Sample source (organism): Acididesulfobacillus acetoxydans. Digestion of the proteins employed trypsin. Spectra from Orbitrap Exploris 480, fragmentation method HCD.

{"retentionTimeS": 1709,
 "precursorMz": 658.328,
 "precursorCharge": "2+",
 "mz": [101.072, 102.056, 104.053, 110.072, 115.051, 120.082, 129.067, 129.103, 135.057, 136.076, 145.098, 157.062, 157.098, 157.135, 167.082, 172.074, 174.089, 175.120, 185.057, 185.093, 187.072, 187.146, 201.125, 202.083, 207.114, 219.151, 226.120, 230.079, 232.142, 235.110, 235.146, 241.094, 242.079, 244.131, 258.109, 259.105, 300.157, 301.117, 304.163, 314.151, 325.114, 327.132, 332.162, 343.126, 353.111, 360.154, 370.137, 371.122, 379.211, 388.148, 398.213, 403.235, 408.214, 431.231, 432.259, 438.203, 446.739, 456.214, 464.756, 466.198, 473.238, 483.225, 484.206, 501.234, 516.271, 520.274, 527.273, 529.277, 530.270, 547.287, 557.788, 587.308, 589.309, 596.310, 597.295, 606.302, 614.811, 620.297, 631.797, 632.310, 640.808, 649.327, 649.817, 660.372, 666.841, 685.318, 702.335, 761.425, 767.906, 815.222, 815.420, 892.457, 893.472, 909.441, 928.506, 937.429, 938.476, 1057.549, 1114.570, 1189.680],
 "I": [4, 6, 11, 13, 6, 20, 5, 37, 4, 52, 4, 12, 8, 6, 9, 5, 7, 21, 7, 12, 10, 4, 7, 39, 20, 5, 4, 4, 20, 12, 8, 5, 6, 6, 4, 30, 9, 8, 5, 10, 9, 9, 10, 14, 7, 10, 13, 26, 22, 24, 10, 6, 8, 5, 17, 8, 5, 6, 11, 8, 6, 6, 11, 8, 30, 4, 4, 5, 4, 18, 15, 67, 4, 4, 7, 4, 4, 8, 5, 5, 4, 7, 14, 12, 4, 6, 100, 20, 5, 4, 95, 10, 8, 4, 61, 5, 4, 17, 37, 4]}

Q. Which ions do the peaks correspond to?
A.
immonium E 102.056
immonium H 110.072
immonium F 120.082
internal NG 172.074
a2 174.089
y1 175.120
b2-NH3 185.057
internal GE 187.072
b2 202.083
y2 232.142
b3-H2O 241.094
b3-NH3 242.079
b3 259.105
internal GEL 300.157
internal NGE 301.117
a4 360.154
b4-H2O 370.137
b4-NH3 371.122
y3 379.211
b4 388.148
y7^2 408.214
y8^2 464.756
a5 473.238
b5-H2O 483.225
b5-NH3 484.206
b5 501.234
y4 516.271
y9-H2O^2 520.274
y9^2 529.277
y10^2 557.788
y5 587.308
b6-H2O 596.310
b6-NH3 597.295
y11-NH3^2 606.302
y11^2 614.811
prec-H2O^2 649.327
prec-NH3^2 649.817
y6 702.335
y7 815.420
y8 928.506
y9 1057.549
y10 1114.570

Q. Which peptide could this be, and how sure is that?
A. SNGELLDAHFGR
Confidence: 0.99
Next best: none found

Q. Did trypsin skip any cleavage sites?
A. Count: 0.